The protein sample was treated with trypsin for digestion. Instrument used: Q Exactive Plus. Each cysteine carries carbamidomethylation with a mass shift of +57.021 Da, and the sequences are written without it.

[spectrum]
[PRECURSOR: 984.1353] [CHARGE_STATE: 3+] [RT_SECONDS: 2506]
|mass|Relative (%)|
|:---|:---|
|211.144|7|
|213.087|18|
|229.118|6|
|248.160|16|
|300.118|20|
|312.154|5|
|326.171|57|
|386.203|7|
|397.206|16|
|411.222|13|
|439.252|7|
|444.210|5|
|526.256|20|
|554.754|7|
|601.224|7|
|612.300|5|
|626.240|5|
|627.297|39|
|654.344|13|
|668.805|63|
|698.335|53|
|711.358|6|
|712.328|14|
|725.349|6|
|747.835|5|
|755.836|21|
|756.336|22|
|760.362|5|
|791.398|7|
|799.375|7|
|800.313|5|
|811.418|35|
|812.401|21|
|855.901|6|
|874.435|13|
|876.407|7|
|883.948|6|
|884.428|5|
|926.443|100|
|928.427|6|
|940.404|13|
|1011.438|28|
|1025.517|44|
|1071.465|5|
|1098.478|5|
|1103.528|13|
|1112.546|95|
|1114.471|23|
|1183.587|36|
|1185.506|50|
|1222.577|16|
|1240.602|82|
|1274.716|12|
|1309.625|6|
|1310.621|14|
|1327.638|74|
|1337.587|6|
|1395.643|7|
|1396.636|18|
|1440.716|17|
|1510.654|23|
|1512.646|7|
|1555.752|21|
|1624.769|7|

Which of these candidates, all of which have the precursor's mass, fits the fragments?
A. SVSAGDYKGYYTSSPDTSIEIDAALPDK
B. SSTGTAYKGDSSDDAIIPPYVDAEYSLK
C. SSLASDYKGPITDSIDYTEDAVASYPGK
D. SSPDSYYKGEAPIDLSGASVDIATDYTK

The answer is SSPDSYYKGEAPIDLSGASVDIATDYTK, option D. The b and y ions that match come to 0 for A, 1 for B, 0 for C and 21 for D.

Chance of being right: 99%
Fragment ions: 926.443 (y8) | 1112.546 (y10) | 1240.602 (y12) | 1327.638 (y13) | 326.171 (int. PID) | 698.335 (y6) | 1185.506 (b11) | 1025.517 (y9) | 627.297 (y5) | 1183.587 (y11) | 811.418 (y7) | 1114.471 (b10) | 1510.654 (b14) | 756.336 (b14(2+) isotope) | 755.836 (b14(2+)) | 1555.752 (y15) | 526.256 (y4) | 300.118 (int. SPD) | 213.087 (int. PD) | 1440.716 (y14) | 397.206 (y7-H2O(2+)) | 248.160 (y2) | 1222.577 (y12-H2O) | 1310.621 (y13-NH3) | 874.435 (y17-H2O(2+)) | 411.222 (y3) | 1395.643 (b13) | 386.203 (int. KGEA) | 211.144 (int. PI) | 439.252 (int. PIDL) | 855.901 (b16(2+)) | 1309.625 (y13-H2O) | 229.118 (int. ID) | 612.300 (y12-NH3(2+)) | 800.313 (b7)